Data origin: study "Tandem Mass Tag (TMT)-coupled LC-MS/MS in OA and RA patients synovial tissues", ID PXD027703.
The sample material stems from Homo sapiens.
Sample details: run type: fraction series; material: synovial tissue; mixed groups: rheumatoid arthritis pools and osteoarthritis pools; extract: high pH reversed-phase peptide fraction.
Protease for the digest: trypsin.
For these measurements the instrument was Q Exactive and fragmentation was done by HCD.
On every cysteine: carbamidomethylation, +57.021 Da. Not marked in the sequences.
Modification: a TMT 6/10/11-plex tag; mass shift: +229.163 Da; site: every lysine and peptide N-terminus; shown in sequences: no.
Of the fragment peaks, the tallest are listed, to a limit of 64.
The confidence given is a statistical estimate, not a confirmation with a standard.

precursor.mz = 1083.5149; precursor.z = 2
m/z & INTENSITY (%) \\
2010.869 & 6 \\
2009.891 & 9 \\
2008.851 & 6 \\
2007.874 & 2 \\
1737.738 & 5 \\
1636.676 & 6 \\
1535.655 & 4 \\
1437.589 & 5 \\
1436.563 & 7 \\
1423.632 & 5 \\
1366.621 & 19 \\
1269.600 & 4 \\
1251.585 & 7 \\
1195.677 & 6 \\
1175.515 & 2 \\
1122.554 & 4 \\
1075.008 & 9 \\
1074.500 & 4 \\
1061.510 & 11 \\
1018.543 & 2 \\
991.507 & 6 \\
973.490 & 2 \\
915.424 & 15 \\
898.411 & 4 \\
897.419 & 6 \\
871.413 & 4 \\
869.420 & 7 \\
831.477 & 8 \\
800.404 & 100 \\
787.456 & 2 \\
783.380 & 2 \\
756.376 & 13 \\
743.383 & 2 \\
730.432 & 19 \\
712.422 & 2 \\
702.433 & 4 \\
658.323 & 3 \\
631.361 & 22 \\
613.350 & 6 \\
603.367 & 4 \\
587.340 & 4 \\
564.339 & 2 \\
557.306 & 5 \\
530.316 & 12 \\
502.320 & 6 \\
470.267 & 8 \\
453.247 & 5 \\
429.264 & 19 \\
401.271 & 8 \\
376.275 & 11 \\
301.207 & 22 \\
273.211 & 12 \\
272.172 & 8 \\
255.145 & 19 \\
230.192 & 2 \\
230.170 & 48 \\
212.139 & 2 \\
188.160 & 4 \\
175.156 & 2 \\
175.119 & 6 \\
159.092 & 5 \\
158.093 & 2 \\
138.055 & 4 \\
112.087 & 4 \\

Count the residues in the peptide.
17 residues long.

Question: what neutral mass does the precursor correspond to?
The neutral mass is 2165.015 Da, from (m/z − 1.00728) × 2.

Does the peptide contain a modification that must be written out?
Yes, the peptide carries deamidation on N10.

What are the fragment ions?
175.119 y1, 272.172 y2, 470.267 y4, 557.306 y5, 743.383 y6, 800.404 y7, 915.424 y8, 1175.515 y10, 1535.655 y13, 1737.738 y15, 301.207 b1, 429.264 b2, 530.316 b3, 631.361 b4, 730.432 b5, 831.477 b6, 991.507 b7, 1122.554 b8, 1251.585 b9, 1366.621 b10, 1423.632 b11, 158.093 y1-17, 255.145 y2-17, 453.247 y4-17, 783.380 y7-17, 897.419 y8-18, 898.411 y8-17, 613.350 b4-18, 712.422 b5-18, 973.490 b7-18, 273.211 a1, 401.271 a2, 502.320 a3, 603.367 a4, 702.433 a5, 1074.500 parent-18^2, 1075.008 parent-17^2, 112.087 immonium R-17, 159.092 immonium W, 230.170 cleaved tag

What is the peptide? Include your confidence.
AQTTVTCMEN[Deamidated]GWSPTPR - high